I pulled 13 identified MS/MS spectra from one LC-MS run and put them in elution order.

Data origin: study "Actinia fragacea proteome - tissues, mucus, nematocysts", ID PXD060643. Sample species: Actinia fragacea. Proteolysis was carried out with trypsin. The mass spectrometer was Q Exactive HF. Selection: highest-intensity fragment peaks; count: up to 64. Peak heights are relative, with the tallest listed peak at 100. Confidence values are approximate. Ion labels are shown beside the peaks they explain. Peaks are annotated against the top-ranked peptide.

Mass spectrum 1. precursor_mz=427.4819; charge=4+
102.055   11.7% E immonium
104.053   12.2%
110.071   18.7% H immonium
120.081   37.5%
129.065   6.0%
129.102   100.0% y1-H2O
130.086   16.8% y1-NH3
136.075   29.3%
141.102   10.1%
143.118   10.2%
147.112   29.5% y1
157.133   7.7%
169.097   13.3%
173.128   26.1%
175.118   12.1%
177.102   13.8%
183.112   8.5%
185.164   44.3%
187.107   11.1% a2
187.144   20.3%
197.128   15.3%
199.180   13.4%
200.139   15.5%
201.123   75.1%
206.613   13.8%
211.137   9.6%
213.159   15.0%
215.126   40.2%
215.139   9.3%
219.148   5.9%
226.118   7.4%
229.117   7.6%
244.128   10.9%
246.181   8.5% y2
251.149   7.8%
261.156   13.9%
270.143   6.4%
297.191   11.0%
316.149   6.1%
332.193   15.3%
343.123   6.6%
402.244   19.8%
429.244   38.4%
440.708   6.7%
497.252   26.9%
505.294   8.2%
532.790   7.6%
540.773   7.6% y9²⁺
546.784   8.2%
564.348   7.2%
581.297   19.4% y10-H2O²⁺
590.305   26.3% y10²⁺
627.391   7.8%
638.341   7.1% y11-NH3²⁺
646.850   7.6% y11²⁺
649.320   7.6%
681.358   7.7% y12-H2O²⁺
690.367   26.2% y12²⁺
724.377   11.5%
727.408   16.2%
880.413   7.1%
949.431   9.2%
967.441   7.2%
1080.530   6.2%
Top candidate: VDLSLVDKEHSHTVK
Match confidence: highly likely, 90%
Formula: C74H123N21O25 | Monoisotopic mass: 1705.8999 Da | Backbone bonds with an ion: 6 of 14

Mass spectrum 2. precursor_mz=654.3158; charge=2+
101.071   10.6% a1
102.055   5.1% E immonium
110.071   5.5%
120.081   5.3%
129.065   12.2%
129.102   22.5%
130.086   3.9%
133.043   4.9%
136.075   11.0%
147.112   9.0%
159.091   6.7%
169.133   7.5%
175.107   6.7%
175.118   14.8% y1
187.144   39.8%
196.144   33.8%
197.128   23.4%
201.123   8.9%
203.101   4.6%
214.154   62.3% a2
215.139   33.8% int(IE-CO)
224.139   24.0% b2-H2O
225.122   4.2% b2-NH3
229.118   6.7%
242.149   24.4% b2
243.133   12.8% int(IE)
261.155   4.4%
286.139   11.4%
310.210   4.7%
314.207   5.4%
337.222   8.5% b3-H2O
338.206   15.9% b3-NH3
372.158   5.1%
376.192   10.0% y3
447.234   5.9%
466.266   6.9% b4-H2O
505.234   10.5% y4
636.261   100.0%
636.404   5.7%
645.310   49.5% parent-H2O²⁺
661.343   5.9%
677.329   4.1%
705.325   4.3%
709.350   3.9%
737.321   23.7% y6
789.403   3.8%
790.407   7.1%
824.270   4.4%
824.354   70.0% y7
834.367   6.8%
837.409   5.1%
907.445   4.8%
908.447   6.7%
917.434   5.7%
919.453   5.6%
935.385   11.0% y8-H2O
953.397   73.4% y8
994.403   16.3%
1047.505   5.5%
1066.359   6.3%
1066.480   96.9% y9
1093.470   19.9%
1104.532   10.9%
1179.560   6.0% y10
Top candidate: QIIESTMENSR
Match confidence: almost certain, 99%
Formula: C52H90N16O21S | Monoisotopic mass: 1306.6187 Da | Backbone bonds with an ion: 8 of 10

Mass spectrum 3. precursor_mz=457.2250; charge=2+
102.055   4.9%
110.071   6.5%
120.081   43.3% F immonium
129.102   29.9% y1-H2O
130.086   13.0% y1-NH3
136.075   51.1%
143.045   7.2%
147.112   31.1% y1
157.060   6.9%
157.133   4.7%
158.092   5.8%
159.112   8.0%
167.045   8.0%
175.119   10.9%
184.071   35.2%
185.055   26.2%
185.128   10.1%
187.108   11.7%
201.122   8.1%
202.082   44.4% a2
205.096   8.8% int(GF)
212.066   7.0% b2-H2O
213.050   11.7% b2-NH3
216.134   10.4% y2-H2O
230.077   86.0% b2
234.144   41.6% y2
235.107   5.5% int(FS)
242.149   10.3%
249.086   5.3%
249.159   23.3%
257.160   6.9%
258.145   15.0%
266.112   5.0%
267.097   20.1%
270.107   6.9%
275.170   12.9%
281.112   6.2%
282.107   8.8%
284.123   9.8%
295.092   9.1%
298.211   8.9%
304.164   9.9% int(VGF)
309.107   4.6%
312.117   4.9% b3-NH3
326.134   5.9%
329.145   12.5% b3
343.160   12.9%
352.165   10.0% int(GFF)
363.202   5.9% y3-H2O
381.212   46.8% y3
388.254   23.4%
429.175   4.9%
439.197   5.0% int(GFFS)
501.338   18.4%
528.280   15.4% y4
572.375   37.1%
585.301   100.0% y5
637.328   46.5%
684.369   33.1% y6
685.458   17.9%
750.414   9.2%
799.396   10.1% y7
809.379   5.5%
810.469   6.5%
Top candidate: NDVGFFSK
Match confidence: almost certain, 99%
Formula: C42H60N10O13 | Monoisotopic mass: 912.4341 Da | Backbone bonds with an ion: 7 of 7
Looks chimeric with: NDLAILQK, 2+, precursor 457.77. Ions: 275.170 -> y2; 343.160 -> b3; 388.254 -> y3; 501.338 -> y4; 572.375 -> y5; 685.458 -> y6

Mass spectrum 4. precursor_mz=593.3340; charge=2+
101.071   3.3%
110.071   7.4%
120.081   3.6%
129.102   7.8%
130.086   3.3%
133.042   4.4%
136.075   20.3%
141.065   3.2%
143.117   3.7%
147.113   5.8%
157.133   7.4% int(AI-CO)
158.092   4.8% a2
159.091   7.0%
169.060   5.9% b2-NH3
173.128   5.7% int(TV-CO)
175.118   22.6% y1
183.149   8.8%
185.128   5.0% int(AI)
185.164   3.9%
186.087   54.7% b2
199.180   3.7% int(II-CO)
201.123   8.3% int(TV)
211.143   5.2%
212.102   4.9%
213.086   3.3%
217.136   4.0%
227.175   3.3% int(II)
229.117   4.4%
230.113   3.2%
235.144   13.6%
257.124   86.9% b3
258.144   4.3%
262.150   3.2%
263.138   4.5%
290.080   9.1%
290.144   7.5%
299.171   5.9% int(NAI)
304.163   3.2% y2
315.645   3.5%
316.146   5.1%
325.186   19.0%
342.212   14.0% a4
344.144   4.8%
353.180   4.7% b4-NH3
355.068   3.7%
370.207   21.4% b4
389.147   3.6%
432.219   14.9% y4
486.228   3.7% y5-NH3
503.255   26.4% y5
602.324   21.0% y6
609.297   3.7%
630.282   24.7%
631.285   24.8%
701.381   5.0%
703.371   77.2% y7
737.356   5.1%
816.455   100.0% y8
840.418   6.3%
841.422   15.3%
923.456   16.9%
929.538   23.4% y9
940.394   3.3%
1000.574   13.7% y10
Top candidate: ANAIITVAGAER
Match confidence: almost certain, 99%
Formula: C50H88N16O17 | Monoisotopic mass: 1184.6513 Da | Backbone bonds with an ion: 9 of 11

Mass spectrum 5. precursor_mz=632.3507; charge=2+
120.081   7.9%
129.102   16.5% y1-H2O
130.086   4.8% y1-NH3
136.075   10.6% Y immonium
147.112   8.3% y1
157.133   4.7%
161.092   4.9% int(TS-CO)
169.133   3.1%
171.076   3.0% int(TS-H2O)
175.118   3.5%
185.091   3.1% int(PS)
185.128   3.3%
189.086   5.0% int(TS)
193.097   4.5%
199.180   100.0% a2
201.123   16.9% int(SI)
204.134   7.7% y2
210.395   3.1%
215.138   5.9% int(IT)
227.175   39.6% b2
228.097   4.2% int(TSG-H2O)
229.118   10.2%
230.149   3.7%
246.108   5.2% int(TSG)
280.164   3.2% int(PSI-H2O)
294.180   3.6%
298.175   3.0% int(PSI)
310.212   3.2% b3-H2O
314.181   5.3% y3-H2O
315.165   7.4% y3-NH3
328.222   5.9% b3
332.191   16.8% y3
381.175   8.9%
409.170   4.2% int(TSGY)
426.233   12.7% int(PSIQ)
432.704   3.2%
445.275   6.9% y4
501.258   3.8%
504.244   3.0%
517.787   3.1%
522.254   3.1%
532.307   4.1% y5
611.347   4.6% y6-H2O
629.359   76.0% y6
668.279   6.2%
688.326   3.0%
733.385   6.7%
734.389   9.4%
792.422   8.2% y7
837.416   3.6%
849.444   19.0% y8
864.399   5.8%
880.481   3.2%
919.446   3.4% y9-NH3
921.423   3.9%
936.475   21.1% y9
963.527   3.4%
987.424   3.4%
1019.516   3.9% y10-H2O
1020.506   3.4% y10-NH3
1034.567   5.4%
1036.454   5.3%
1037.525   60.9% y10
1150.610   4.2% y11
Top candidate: IITSGYPSIQGK
Match confidence: almost certain, 99%
Formula: C57H94N14O18 | Monoisotopic mass: 1262.6871 Da | Backbone bonds with an ion: 11 of 11

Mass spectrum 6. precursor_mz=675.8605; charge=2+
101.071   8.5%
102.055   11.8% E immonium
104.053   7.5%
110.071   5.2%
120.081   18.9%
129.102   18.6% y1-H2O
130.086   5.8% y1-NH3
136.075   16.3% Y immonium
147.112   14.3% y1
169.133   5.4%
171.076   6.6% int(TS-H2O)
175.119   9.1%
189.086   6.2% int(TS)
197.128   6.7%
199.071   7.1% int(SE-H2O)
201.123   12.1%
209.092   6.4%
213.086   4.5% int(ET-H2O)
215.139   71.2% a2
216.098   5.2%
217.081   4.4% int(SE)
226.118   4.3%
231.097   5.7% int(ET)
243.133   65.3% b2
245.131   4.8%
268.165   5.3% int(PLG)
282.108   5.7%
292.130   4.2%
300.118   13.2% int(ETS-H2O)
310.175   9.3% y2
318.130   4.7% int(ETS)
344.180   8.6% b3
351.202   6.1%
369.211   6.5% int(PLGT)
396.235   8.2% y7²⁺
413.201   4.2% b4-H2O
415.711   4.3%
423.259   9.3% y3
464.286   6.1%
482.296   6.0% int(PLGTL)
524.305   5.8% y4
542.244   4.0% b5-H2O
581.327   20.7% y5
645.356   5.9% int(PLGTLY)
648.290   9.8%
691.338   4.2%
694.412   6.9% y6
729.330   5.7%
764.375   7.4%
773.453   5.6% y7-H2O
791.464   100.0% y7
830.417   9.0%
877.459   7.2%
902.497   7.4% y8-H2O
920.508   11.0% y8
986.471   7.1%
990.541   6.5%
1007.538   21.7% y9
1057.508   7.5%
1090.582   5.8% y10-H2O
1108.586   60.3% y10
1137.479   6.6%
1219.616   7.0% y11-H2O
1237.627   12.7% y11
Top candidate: IETSEPLGTLYK
Match confidence: almost certain, 99%
Formula: C61H99N13O21 | Monoisotopic mass: 1349.7078 Da | Backbone bonds with an ion: 11 of 11

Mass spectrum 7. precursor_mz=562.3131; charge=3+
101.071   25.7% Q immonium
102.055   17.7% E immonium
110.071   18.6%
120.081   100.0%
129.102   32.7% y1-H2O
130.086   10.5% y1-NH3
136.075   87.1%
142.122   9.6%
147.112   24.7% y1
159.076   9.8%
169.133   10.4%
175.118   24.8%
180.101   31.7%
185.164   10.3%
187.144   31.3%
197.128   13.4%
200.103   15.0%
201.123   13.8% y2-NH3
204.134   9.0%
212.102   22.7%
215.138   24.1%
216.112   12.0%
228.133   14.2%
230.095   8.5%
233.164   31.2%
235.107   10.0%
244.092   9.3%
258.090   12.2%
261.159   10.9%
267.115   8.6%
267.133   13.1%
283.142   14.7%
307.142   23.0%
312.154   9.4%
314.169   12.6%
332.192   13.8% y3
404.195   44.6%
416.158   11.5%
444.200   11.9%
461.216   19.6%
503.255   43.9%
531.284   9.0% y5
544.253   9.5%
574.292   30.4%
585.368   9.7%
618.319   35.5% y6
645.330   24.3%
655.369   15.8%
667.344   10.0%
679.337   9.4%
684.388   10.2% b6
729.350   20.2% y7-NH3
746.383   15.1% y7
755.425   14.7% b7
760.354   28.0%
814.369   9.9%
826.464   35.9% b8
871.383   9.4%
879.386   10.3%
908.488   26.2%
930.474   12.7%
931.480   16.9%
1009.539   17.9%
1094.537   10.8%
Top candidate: KIAELEAALQSAQNAK
Match confidence: almost certain, 99%
Formula: C72H125N21O25 | Monoisotopic mass: 1683.9155 Da | Backbone bonds with an ion: 8 of 15

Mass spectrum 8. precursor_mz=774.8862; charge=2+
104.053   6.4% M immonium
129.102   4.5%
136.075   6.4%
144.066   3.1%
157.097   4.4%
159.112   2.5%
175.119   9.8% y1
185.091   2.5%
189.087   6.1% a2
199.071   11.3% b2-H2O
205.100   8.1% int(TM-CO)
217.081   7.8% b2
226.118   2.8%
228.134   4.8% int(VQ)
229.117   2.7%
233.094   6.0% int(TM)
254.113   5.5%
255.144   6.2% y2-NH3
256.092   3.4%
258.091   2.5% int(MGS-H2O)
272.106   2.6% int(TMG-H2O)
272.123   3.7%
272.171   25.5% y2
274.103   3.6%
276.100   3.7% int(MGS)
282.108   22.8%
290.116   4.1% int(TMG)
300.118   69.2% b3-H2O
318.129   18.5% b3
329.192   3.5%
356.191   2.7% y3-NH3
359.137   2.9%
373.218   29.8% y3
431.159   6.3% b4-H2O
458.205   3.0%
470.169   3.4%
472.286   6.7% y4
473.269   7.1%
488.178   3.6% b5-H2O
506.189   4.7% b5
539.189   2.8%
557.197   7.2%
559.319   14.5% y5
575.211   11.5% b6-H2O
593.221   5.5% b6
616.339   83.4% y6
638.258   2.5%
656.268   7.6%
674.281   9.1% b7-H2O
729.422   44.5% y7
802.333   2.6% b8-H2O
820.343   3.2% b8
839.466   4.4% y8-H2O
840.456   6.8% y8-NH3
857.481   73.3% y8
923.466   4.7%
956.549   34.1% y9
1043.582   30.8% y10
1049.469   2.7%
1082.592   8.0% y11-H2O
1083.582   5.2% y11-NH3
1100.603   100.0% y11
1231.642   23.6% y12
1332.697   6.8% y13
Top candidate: DTTMGSVQIGSVTPR
Match confidence: almost certain, 99%
Formula: C63H109N19O24S | Monoisotopic mass: 1547.7614 Da | Backbone bonds with an ion: 13 of 14

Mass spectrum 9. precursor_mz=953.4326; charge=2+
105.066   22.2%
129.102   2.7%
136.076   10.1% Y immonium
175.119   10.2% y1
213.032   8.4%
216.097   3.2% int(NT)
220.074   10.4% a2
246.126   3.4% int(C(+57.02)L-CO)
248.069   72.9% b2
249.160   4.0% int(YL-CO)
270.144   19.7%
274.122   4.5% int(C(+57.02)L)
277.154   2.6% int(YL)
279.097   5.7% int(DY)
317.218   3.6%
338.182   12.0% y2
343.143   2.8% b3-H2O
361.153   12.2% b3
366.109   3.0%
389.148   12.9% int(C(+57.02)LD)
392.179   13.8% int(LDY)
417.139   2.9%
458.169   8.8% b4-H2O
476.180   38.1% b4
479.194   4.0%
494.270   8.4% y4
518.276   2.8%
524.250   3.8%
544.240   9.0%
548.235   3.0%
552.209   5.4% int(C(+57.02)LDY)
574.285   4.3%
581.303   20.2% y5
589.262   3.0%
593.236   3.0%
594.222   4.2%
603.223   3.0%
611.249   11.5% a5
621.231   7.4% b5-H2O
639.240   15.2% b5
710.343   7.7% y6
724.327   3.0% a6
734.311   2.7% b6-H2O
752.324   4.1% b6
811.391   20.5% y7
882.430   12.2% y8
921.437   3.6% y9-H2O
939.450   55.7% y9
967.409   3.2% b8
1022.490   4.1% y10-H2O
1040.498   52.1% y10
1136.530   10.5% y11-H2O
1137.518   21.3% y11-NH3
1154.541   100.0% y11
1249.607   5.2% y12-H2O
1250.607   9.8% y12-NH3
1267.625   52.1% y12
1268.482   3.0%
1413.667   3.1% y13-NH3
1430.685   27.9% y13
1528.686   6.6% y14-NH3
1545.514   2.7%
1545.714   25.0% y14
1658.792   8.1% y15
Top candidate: SC(+57.02)LDYLNTGATESGVYR
Match confidence: almost certain, 99%
Formula: C80H124N22O30S | Monoisotopic mass: 1904.8574 Da | Backbone bonds with an ion: 14 of 16

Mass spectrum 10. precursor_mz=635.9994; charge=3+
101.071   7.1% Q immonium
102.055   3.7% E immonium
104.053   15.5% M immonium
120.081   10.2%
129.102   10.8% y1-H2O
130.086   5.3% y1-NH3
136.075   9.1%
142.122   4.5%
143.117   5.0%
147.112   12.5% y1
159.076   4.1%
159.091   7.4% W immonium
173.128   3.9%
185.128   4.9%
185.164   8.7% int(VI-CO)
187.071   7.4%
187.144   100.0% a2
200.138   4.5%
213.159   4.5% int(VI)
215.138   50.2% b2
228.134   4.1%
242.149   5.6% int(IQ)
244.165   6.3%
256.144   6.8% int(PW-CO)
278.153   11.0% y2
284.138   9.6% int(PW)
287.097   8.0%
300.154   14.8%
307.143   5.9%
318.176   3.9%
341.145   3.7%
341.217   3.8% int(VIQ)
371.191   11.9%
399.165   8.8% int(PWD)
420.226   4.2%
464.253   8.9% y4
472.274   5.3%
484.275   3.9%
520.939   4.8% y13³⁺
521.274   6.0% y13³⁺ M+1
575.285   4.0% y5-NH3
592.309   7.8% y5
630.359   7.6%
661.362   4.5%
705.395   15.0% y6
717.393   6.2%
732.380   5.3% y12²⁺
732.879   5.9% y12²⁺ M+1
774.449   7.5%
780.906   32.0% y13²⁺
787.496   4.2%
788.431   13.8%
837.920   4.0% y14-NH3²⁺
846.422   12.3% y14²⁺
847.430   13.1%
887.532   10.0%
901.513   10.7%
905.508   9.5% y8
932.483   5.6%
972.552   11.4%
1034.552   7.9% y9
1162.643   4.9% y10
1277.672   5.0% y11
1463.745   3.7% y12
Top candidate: TIMPWDKETVIQSVMK
Match confidence: almost certain, 99%
Formula: C85H140N20O25S2 | Monoisotopic mass: 1904.9740 Da | Backbone bonds with an ion: 12 of 15
Looks chimeric with: GNDVIIMLVGNK, 2+, precursor 636.85. Ions: 287.097 -> b3; 318.176 -> y3; 774.449 -> y7; 887.532 -> y8

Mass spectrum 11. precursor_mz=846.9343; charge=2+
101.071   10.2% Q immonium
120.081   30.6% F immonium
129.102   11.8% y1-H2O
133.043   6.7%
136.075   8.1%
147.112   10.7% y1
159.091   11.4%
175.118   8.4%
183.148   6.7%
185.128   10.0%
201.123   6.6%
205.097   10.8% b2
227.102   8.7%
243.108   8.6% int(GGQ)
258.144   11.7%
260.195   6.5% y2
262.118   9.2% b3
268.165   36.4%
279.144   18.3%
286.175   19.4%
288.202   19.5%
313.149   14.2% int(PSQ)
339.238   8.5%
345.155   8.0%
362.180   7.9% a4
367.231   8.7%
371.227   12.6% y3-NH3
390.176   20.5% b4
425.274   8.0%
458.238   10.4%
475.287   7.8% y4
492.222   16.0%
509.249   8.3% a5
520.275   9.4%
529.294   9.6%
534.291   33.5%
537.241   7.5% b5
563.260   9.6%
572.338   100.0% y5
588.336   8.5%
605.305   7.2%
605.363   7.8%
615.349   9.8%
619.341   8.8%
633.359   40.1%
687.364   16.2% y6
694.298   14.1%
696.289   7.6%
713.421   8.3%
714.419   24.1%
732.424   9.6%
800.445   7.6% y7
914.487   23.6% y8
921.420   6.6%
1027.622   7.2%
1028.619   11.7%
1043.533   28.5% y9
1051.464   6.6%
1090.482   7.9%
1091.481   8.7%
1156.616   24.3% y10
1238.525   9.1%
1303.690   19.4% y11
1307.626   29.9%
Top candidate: FGGQFLENLDPSQLK
Match confidence: almost certain, 99%
Formula: C77H117N19O24 | Monoisotopic mass: 1691.8519 Da | Backbone bonds with an ion: 12 of 14

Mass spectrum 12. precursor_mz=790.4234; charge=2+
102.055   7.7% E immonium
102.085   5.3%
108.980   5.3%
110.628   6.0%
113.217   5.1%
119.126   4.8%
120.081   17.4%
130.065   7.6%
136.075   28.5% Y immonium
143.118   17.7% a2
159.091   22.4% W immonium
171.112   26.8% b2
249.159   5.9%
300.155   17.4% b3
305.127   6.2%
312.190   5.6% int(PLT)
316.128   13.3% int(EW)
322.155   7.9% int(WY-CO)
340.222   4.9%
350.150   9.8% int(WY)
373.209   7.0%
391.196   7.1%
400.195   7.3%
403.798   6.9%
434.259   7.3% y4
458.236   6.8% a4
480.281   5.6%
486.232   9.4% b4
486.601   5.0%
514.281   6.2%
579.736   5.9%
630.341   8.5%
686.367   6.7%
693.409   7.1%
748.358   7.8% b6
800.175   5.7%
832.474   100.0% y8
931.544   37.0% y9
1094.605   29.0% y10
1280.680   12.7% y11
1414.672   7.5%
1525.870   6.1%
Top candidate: GLEWYVPLTSVTSK
Match confidence: highly likely, 90%
Formula: C74H114N16O22 | Monoisotopic mass: 1578.8294 Da | Backbone bonds with an ion: 6 of 13

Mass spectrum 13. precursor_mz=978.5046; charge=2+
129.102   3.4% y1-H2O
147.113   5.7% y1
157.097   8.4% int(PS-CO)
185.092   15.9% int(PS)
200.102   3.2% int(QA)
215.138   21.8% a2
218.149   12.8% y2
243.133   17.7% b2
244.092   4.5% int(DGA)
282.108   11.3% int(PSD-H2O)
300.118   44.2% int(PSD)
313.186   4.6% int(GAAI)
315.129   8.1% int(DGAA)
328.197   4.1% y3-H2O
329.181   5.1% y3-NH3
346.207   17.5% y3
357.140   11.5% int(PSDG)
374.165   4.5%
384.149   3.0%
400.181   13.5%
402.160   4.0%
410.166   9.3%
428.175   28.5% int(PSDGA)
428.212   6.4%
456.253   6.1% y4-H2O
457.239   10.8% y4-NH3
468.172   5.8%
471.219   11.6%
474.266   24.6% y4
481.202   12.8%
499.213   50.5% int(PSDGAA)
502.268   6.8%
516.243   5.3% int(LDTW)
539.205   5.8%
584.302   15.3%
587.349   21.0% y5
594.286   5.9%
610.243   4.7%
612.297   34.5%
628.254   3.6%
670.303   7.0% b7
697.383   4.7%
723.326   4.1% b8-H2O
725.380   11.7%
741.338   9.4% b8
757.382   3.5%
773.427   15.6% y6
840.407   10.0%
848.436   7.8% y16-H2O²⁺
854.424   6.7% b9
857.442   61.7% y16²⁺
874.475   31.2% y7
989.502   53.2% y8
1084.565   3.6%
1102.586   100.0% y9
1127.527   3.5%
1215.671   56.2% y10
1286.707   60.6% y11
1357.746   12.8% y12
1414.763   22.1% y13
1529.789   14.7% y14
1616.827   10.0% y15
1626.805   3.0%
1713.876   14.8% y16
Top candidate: LEPSDGAAILDTWLQQAK
Match confidence: almost certain, 99%
Formula: C87H138N22O29 | Monoisotopic mass: 1955.0000 Da | Backbone bonds with an ion: 16 of 17